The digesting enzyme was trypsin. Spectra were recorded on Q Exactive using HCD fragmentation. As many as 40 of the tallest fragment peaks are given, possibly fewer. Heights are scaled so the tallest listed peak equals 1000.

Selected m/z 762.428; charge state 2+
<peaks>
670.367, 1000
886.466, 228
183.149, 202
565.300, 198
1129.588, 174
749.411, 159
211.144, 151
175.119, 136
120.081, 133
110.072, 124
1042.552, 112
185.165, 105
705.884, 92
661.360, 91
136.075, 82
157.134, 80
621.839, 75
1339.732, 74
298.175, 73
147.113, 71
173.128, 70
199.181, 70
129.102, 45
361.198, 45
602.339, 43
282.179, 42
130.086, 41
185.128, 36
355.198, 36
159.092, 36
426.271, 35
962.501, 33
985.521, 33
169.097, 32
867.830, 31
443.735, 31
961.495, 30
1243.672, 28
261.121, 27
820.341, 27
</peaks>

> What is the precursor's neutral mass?
The value is 1522.841 Da, the product of (m/z − 1.00728) and 2.

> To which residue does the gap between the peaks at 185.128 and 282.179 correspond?
The gap amounts to 97.051; the matching residue is proline (P) at residue mass 97.053.

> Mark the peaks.
imm. H at 110.07 | imm. F at 120.08 | a2+ at 157.13 | imm. W at 159.09 | int. AP at 169.10 | y1+ at 175.12 | int. PL-CO at 183.15 | b2+ at 185.13 | int. PL at 211.14 | b3+ at 282.18 | int. PLS at 298.18 | int. PLSG at 355.20 | y2+ at 361.20 | y6++ at 443.74 | y9++ at 565.30 | y4+ at 602.34 | y10++ at 621.84 | y11-H2O++ at 661.36 | y11++ at 670.37 | y12++ at 705.88 | y5+ at 749.41 | y6+ at 886.47 | y8+ at 1042.55 | y9+ at 1129.59 | y11+ at 1339.73

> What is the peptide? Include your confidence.
LAPLSGVHFQLWR, probability 99%

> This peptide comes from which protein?
Alpha-1-B glycoprotein (A1BG, F7FJQ0), residues 281 to 293; it is shared, with other genes numbering 1.

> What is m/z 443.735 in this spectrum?
Peak at m/z 443.735, assigned y6++: the last 6 residues (HFQLWR), charge 2+.